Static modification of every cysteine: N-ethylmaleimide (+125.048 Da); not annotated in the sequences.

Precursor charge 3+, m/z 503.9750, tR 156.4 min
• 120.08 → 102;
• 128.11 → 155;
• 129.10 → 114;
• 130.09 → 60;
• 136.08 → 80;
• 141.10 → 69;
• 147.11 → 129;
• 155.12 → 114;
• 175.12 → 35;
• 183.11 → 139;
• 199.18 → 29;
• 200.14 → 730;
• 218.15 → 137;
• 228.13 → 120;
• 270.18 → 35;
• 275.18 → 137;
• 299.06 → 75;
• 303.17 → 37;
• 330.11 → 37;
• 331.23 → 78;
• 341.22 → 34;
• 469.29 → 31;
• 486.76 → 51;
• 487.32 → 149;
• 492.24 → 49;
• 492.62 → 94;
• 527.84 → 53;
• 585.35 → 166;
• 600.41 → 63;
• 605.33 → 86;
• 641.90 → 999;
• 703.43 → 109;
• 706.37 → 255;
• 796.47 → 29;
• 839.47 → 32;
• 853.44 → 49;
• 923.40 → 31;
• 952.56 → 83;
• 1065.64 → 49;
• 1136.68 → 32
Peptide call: NILDRGQLIGVLAK [almost certain]
PTMs: none; Formula: C67H120N20O19; Mass error: -0.5 ppm; Bond coverage: 8 of 13; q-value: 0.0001; From protein: Nucleolar pre-ribosomal-associated protein 1 (Dmel\CG12499, Q9VD07); Position in protein: 301-314; Species: Drosophila melanogaster; Order not shown by the fragments: N1-I2, R5-L8, G10-V11
Fragment matches:
m/z 129.10: y1-H2O
m/z 130.09: y1-NH3
m/z 147.11: y1
m/z 200.14: a2
m/z 218.15: y2
m/z 228.13: b2
m/z 270.18: int(IGV)
m/z 331.23: y3
m/z 341.22: b3
m/z 487.32: y5
m/z 527.84: y10²⁺
m/z 585.35: y11²⁺
m/z 600.41: y6
m/z 641.90: y12²⁺

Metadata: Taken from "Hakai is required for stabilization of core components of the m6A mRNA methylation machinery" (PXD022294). Sample from Drosophila melanogaster. The sample: strain: S2R+; material: cells; genotype: control knockdown (lacZ dsRNA). The enzyme used for digestion was trypsin. Acquisition details: instrument Q Exactive Plus, fragmentation HCD.